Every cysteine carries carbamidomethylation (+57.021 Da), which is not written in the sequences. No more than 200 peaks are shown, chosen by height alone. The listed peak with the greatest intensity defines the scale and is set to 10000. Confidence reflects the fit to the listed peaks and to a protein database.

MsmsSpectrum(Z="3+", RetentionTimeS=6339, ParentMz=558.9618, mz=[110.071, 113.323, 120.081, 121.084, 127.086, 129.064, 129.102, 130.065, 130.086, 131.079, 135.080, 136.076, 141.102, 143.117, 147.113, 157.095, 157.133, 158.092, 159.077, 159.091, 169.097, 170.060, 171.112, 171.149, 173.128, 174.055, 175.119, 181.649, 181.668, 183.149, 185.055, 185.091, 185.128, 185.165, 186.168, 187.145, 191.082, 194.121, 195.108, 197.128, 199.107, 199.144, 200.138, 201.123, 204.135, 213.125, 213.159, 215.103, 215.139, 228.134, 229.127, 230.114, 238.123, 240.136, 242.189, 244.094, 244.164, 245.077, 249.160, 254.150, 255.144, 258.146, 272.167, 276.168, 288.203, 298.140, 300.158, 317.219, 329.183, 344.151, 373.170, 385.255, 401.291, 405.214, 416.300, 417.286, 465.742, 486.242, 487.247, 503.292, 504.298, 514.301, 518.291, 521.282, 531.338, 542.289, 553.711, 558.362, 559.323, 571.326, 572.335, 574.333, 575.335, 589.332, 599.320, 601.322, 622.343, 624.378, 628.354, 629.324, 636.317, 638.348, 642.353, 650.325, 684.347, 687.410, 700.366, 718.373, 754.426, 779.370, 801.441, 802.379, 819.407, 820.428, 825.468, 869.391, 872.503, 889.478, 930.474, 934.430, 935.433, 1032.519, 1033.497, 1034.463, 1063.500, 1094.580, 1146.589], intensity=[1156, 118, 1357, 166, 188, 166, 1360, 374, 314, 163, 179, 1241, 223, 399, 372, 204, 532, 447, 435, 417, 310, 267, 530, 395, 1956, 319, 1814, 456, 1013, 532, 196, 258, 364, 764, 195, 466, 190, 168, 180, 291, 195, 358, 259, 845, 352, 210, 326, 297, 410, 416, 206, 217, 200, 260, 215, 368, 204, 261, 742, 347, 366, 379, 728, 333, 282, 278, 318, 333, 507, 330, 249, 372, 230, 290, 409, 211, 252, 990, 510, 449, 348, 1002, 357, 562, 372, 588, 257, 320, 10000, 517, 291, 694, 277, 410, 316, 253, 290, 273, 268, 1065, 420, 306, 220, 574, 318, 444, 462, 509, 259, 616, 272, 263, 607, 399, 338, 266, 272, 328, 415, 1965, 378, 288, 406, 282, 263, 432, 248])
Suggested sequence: TGVAVTLVDW(kyn)DELPR (prob. 90%)
PTMs: oxidation to kynurenine on W10
Elemental formula: C74H119N19O25
Monoisotopic mass: 1673.8625 Da
Share of listed intensity explained: 20%
Cleavages seen: 12 of 14
Order taken from the database: T1-G2, V5-T6
Fragment assignments: a2 = 131.079; y1-NH3 = 158.092; b2 = 159.077; imm. W = 159.091; y1 = 175.119; int. GVA = 228.134; b3-H2O = 240.136; y2-NH3 = 255.144; b3 = 258.146; y2 = 272.167; b4 = 329.183; y3 = 385.255; y4 = 514.301; b7-H2O = 624.378; y5 = 629.324; y12-H2O++ = 700.366; y6-NH3 = 802.379; y6 = 819.407; y7 = 934.430; y7 iso1 = 935.433; y8 = 1033.497; y9 = 1146.589

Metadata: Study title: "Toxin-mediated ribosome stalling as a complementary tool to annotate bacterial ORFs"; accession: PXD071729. This one is from Mycobacterium tuberculosis H37Rv. Digestion enzyme: trypsin. The peptides were measured on Orbitrap Eclipse.